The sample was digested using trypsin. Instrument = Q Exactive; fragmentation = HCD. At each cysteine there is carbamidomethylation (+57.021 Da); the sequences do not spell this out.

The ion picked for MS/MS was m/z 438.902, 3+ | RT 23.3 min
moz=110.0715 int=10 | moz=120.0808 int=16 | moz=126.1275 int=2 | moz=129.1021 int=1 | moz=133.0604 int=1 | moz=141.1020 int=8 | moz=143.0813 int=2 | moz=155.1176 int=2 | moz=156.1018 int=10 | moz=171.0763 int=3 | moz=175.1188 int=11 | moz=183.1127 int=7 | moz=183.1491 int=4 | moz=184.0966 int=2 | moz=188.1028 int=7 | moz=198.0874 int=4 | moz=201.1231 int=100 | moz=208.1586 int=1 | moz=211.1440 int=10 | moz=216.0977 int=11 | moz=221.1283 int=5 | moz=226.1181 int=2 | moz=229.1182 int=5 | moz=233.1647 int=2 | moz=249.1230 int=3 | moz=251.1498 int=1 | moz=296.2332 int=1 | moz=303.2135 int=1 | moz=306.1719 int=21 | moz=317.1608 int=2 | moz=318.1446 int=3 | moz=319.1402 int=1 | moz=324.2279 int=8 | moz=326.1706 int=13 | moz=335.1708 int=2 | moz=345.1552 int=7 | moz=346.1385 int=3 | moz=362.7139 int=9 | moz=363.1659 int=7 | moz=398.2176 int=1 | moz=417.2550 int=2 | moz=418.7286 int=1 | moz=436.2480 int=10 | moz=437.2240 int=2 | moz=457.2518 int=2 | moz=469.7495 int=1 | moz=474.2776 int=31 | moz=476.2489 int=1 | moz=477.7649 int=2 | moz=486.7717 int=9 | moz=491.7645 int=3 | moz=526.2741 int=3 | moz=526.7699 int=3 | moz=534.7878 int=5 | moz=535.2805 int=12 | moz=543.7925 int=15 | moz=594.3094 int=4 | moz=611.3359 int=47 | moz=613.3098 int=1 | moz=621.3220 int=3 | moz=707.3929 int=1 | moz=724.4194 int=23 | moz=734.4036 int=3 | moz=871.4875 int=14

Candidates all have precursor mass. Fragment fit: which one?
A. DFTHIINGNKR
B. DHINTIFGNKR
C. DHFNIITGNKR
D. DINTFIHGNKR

(D)
Matched b and y ions per candidate: 4 for A, 4 for B, 4 for C and 13 for D.

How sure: 99%
Peaks accounted for:
175.1188: y1
303.2135: y2
417.2550: y3
474.2776: y4
611.3359: y5
306.1719: y5^2
724.4194: y6
362.7139: y6^2
871.4875: y7
436.2480: y7^2
486.7717: y8^2
543.7925: y9^2
229.1182: b2
457.2518: y4-NH3
594.3094: y5-NH3
707.3929: y6-NH3
477.7649: y8-H2O^2
534.7878: y9-H2O^2
535.2805: y9-NH3^2
201.1231: a2
188.1028: internal NT-CO
198.0874: internal NT-H2O
216.0977: internal NT
221.1283: internal TF-CO
249.1230: internal TF
251.1498: internal IH
345.1552: internal NTF-H2O
363.1659: internal NTF
398.2176: internal FIH
437.2240: internal HGNK
476.2489: internal INTF
110.0715: immonium H
120.0808: immonium F